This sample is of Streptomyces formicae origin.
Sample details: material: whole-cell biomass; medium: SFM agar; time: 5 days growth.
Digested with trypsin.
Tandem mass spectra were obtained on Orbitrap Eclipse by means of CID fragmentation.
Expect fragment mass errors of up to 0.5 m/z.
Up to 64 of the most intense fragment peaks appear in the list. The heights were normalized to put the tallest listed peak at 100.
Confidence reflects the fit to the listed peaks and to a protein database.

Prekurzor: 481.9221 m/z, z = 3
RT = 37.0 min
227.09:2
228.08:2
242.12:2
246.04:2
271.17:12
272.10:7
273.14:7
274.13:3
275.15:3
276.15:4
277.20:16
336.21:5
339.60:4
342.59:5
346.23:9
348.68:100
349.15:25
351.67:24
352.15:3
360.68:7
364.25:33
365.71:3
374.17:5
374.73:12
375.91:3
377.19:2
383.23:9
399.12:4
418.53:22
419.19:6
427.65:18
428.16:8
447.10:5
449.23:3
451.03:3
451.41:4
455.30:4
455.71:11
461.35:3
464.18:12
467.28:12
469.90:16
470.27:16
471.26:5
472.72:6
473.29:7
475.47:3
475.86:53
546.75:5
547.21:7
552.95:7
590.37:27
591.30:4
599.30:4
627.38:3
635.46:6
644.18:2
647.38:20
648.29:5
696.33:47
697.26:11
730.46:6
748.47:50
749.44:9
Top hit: (+304.21)-LGDGTPESHAR - 99%
Elemental formula: C54[13C]7H99N17[15N]2O21
Theoretical neutral mass: 1442.7438 Da
Precursor mass error: +0.4 ppm
Cleavages seen: 6 of 10
Observed mass: 1442.744 Da
Peak labels:
ion	m/z
y3	383.23
y4	470.27
y5	599.30
y6	696.33
y6²⁺	348.68
y8²⁺	427.65
b3	590.37
b4	647.38
b5	748.47
b5²⁺	374.73
b5-H2O	730.46
prec-H2O³⁺	475.86
y4 isotope	471.26
b3 isotope	591.30
b4 isotope	648.29
y6 isotope	697.26
b5 isotope	749.44